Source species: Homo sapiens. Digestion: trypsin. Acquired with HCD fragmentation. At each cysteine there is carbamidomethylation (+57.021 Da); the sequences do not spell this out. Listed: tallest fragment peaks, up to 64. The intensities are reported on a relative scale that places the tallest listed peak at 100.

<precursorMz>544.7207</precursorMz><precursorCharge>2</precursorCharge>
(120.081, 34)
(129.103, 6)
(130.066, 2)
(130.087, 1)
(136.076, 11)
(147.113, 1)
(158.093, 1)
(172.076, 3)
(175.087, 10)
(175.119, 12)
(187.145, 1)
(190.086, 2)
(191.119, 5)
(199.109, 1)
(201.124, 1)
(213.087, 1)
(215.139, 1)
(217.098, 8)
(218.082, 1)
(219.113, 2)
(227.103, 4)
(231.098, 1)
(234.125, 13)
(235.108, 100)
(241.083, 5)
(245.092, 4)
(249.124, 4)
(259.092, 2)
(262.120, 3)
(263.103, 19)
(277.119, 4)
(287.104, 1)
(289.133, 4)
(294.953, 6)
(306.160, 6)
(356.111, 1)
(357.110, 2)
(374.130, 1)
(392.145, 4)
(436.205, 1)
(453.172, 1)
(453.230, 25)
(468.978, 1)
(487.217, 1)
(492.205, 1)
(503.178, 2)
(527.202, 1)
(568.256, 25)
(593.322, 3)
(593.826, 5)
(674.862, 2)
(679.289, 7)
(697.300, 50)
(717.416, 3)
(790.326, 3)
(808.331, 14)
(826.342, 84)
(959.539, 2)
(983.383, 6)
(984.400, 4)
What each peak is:
- a2+, 235.108
- y6+, 826.342
- y5+, 697.300
- immonium F, 120.081
- y3+, 453.230
- y4+, 568.256
- b2+, 263.103
- y6-H2O+, 808.331
- y1+, 175.119
- y5-H2O+, 679.289
- y2+, 306.160
- internal EE-H2O, 241.083
- internal FE-CO, 249.124
- internal FE, 277.119
- y2-NH3+, 289.133
- b3+, 392.145
- b2-H2O+, 245.092
- internal EE, 259.092
- b4-H2O+, 503.178
- internal EE-CO, 231.098
- y1-NH3+, 158.093
- y3-NH3+, 436.205
Call: N[+0.9840]FEEDFMR 99%
Mass error: -1.1 ppm; Share of listed intensity explained: 77%; From protein: Testis-expressed protein 9 (TEX9, Q8N6V9); Position in protein: 231-238; Organism: Homo sapiens; Measured neutral mass: 1087.427 Da; Residues the ladder does not order: N1-F2